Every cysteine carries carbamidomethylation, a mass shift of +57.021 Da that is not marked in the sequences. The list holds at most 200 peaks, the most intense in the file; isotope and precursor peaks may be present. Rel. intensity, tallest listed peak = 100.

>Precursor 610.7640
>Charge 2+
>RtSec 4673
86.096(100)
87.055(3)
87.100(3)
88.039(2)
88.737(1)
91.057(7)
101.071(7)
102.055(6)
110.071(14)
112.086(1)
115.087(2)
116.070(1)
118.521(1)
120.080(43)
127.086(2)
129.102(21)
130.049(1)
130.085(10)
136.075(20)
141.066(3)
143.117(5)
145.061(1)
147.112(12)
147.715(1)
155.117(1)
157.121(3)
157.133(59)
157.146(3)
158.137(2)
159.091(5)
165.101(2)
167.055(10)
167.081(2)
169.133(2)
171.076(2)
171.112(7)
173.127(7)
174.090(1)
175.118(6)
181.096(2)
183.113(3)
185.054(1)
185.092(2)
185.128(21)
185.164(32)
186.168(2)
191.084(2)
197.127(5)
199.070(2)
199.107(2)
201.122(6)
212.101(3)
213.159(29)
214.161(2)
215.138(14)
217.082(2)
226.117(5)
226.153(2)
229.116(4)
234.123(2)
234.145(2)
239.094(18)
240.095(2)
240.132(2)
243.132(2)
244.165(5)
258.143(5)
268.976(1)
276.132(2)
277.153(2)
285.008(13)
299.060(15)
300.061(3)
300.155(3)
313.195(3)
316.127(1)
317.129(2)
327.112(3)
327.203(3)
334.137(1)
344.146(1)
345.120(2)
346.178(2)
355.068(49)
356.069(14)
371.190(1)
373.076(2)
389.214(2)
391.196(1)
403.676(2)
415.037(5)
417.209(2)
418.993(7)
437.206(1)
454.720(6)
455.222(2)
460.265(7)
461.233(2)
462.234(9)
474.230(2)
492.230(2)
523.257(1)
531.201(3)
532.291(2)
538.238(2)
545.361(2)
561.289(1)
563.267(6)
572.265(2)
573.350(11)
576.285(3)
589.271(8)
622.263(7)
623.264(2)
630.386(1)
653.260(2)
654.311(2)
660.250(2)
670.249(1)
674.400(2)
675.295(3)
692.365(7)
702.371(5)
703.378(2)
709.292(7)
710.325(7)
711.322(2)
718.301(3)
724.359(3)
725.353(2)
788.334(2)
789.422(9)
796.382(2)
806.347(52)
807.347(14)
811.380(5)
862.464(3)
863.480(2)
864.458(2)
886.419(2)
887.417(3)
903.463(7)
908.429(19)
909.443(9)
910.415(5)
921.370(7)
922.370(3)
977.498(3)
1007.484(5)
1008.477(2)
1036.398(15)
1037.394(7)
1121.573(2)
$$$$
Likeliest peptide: ALDDPSCWEK (secure)
Matched intensity: 38%
Backbone bonds with an ion: 7 of 9
Marked peaks: 147.112: y1+, 462.234: y3+, 622.263: y4+, 709.292: y5+, 806.347: y6+, 403.676: y6++, 921.370: y7+, 1036.398: y8+, 185.128: b2+, 300.155: b3+, 129.102: y1-H2O+, 130.085: y1-NH3+, 258.143: y2-H2O+, 788.334: y6-H2O+, 157.133: a2+, 327.112: PSC-H2O internal, 344.146: LDD internal, 345.120: PSC internal, 531.201: PSCW internal, 86.096: imm(L/I), 88.039: imm(D), 102.055: imm(E), 159.091: imm(W), 87.100: imm(L/I) iso1, 158.137: a2+ iso1, 623.264: y4+ iso1, 807.347: y6+ iso1, 922.370: y7+ iso1, 1037.394: y8+ iso1

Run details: The sample was taken from Mytilus edulis. Conditions of this sample: material: digestive gland mitochondria; extract: phosphoprotein enrichment; treatment: hypoxia-reoxygenation (10 min anoxia, 15 min reoxygenation). Proteolytic enzyme: trypsin. The data come from Q Exactive.